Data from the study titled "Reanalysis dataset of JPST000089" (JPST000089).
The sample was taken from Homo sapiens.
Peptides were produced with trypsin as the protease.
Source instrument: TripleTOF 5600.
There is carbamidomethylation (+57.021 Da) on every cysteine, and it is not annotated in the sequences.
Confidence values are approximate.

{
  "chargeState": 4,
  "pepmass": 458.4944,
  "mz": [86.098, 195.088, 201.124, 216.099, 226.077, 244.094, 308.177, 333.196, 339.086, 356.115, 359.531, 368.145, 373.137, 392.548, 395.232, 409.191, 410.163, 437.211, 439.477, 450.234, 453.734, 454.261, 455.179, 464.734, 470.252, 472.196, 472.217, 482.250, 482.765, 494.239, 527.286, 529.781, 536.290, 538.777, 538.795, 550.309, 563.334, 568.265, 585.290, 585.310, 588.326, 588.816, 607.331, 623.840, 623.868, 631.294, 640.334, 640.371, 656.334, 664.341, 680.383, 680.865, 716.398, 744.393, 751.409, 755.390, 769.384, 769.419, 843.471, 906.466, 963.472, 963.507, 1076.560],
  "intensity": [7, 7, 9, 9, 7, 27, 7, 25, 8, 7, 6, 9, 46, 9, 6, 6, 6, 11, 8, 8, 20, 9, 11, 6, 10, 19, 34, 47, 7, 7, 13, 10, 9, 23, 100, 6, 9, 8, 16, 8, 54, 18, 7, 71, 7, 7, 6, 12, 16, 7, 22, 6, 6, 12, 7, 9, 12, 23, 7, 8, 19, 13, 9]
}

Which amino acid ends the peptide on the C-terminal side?
It is lysine (K).

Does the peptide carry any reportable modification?
No reportable modification.

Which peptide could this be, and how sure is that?
NEEVLAVLGHELGHWK - 0.99

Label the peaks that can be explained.
86.098 -> imm(L/I); 195.088 -> int GH; 216.099 -> a2; 244.094 -> b2; 333.196 -> y2; 356.115 -> b3-NH3; 359.531 -> y9 3+; 373.137 -> b3; 392.548 -> y10 3+; 453.734 -> y7 2+; 455.179 -> b4-NH3; 470.252 -> y3; 472.196 -> b4; 482.250 -> y8 2+; 529.781 -> y9-H2O 2+; 538.777 -> y9 2+; 568.265 -> b5-NH3; 585.290 -> b5; 588.326 -> y10 2+; 623.840 -> y11 2+; 656.334 -> b6; 680.383 -> y12 2+; 755.390 -> b7; 769.384 -> y6; 906.466 -> y7; 963.472 -> y8; 1076.560 -> y9

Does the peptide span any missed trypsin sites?
Missed cleavages: none.

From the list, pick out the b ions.
b2, b3, b4, b5, b6 and b7.

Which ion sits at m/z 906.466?
m/z 906.466 = y7; the last 7 residues (HELGHWK), charge 1+.

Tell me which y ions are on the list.
y2, y3, y6, y7, y8, y9, y10, y11 and y12.